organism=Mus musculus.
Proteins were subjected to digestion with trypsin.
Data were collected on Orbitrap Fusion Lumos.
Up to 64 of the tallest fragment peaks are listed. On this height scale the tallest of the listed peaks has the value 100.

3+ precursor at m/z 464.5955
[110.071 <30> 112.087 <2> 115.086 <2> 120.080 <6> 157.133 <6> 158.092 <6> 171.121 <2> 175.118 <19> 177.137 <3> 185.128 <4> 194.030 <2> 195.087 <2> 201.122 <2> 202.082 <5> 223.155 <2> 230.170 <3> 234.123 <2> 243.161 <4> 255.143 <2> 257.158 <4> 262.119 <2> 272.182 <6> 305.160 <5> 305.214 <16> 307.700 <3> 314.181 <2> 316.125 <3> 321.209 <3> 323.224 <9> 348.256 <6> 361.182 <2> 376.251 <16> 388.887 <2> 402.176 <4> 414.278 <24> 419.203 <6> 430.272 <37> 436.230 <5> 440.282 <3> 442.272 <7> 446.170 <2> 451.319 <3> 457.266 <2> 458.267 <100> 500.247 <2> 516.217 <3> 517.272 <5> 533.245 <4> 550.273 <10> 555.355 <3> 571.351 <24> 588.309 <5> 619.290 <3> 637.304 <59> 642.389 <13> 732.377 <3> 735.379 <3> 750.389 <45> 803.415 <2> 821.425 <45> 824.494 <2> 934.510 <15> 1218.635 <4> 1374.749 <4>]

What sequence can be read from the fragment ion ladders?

The uncharged mass of the precursor at m/z 464.5955 (3+) is 1390.765 Da.

The y series is read from the C-terminus and starts from water plus a proton (19.018):
y1 175.118: +156.100 = R
y3 436.230: +261.112 = a gap that fits F + N (order open)
y4 550.273: +114.043 = N
y5 637.304: +87.031 = S
y6 750.389: +113.085 = L/I
y7 821.425: +71.036 = A
y8 934.510: +113.085 = L/I
Interval from the last y ion to the full peptide (MH+): 457.26 = H(+15.99) with the terminal +304.21

Start at 1.007 (a proton) and follow the b series from the N-terminus:
b1 458.267: +457.260 = H(+15.99) with the terminal +304.21
b2 571.351: +113.084 = L/I
b3 642.389: +71.038 = A

What the steps support is [TMTpro]-H[Oxidation]LALSN[261.112 Da]R; they leave the rest open. Each L may be isoleucine.

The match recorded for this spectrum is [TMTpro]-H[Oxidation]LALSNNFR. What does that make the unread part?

NF accounts for the 261.112 gap (calc. 261.111).
Calculated mass 1390.764 Da; observed 1390.765 Da.

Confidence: 0.90
Ions assigned: Imm-H at 110.07; Imm-R-NH3 at 112.09; Imm-F at 120.08; int. LA-CO at 157.13; y1-NH3 at 158.09; y1 at 175.12; int. LA at 185.13; int. LS at 201.12; int. SN at 202.08; int. NF-CO at 234.12; int. NF at 262.12; y2-NH3 at 305.16; intact tag at 305.21; int. SNN at 316.13; y3-NH3 at 419.20; a1 at 430.27; y3 at 436.23; b1 at 458.27; y4-NH3 at 533.25; y4 at 550.27; b2 at 571.35; y5-H2O at 619.29; y5 at 637.30; b3 at 642.39; y6-H2O at 732.38; y6 at 750.39; y7-H2O at 803.42; y7 at 821.43; b5-H2O at 824.49; y8 at 934.51